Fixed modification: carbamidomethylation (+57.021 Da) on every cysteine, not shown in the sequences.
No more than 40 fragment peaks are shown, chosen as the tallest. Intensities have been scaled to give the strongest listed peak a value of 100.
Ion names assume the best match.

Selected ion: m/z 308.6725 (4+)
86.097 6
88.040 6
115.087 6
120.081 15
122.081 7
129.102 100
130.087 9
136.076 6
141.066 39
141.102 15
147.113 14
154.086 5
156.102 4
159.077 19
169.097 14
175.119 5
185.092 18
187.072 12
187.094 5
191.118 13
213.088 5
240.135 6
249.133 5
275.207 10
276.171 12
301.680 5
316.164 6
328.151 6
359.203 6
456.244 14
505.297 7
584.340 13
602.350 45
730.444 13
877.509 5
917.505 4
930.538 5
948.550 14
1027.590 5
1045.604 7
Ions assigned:
  147.113 y1
  275.207 y2
  505.297 y4
  602.350 y5
  301.680 y5(2+)
  730.444 y6
  877.509 y7
  948.550 y8
  1045.604 y9
  187.072 b2
  129.102 y1-18
  130.087 y1-17
  584.340 y5-18
  930.538 y8-18
  1027.590 y9-18
  159.077 a2
  316.164 PAF internal
  328.151 PTE internal
  456.244 KPTE internal
  88.040 Imm-D
  120.081 Imm-F
ID: ADPAFKPTEKK (99%)
Chemical formula: C56H90N14O17
Cleavages seen: 8 of 10
Source protein: Large ribosomal subunit protein uL18 (RPL5, P26321)
Residues: 249-259
Observed mass: 1230.661 Da

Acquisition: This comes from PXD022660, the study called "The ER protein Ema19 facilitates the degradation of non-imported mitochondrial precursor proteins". Species listed for the study: Chlamydomonas reinhardtii and Saccharomyces cerevisiae. Enzyme: trypsin. Instrument = Q Exactive HF. Note that fragments of known charge are reported as if singly charged.